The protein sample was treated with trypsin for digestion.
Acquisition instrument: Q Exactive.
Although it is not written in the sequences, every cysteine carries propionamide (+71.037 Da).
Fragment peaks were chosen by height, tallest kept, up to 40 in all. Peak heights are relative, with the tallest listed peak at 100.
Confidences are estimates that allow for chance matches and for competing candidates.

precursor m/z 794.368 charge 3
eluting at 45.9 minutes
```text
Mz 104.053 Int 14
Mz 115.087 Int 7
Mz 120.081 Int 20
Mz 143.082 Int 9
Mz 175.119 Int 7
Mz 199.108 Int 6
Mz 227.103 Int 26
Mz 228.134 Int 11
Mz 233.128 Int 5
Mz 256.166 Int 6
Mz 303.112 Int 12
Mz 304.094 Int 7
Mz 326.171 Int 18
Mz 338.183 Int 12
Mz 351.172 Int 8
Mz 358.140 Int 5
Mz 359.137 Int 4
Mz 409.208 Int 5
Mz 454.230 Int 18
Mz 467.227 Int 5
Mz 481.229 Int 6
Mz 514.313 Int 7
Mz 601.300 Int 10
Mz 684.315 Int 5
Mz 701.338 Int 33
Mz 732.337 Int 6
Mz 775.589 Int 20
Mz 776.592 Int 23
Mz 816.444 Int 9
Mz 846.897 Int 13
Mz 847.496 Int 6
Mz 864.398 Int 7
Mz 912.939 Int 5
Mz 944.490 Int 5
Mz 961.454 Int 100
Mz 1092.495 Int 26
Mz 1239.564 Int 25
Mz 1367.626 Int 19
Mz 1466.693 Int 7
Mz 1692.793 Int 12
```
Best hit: AAINGMMPEVQFMPYPHEYR 0.99
Mods: none
Calculated monoisotopic mass: 2380.0803 Da
Share of listed intensity explained: 81%
Observed mass: 2380.082 Da
Matched peaks: 104.05 = Imm-M, 115.09 = a2, 120.08 = Imm-F, 143.08 = b2, 175.12 = y1, 199.11 = int. PE-CO, 227.10 = int. PE, 228.13 = int. IN, 256.17 = b3, 303.11 = int. NGM, 326.17 = int. PEV, 338.18 = y2, 351.17 = y5++, 454.23 = int. PEVQ, 467.23 = y3, 481.23 = y7++, 601.30 = int. PEVQF, 684.32 = y10++, 701.34 = y5, 732.34 = int. PEVQFM, 846.90 = y13++, 864.40 = y6, 961.45 = y7, 1092.50 = y8, 1239.56 = y9, 1367.63 = y10, 1466.69 = y11, 1692.79 = y13